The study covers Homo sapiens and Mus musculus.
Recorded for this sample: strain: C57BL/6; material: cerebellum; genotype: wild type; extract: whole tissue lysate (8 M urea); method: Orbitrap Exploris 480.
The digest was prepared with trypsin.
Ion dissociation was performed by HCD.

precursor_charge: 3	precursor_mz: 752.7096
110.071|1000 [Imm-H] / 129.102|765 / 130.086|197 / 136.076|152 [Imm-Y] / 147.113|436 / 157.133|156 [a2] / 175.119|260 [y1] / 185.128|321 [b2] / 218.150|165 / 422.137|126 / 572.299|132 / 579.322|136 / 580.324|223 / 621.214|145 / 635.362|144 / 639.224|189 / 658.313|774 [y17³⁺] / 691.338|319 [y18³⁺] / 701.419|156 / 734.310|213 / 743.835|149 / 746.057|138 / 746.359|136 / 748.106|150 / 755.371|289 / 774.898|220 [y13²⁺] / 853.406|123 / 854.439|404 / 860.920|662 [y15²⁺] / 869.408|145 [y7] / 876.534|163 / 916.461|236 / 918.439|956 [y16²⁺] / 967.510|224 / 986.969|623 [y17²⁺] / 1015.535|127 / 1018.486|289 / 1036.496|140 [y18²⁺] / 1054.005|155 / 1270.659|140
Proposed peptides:
1. ALVHDGDTVSVHRPSFYAER (0.90)
Precursor mass error: -0.6 ppm | Share of listed intensity explained: 50% | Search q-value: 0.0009 | Residues whose order the peaks leave open: A1-L2, G6-D7, T8-R13, P14-E19